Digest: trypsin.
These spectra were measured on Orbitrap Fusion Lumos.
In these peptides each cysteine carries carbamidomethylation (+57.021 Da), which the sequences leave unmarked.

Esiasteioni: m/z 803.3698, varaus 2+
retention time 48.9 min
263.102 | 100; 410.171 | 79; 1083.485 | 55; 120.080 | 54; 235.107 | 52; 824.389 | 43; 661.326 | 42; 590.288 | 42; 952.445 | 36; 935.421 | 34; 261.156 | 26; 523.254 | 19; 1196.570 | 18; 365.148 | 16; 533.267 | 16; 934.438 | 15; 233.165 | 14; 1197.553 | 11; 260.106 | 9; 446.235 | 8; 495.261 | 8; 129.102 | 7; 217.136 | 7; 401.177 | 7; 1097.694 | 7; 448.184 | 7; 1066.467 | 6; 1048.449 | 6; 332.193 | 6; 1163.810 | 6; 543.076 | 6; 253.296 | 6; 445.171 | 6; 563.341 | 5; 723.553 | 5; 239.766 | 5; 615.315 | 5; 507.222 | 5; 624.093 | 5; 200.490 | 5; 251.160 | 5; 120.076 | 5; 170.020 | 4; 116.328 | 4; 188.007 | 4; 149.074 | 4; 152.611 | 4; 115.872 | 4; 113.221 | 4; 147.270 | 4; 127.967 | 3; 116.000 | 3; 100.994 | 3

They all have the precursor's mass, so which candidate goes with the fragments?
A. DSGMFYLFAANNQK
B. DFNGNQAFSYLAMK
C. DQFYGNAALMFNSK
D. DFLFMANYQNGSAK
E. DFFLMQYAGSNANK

DFFLMQYAGSNANK (E).

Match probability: 0.99
What each peak is: 261.16 y(2), 332.19 y(3), 446.24 y(4), 533.27 y(5), 590.29 y(6), 661.33 y(7), 824.39 y(8), 952.45 y(9), 1083.49 y(10), 1196.57 y(11), 263.10 b(2), 410.17 b(3), 523.25 b(4), 129.10 y(1)-H2O, 934.44 y(9)-H2O, 935.42 y(9)-NH3, 1066.47 y(10)-NH3, 235.11 a(2), 495.26 a(4), 260.11 internal MQ, 120.08 imm. F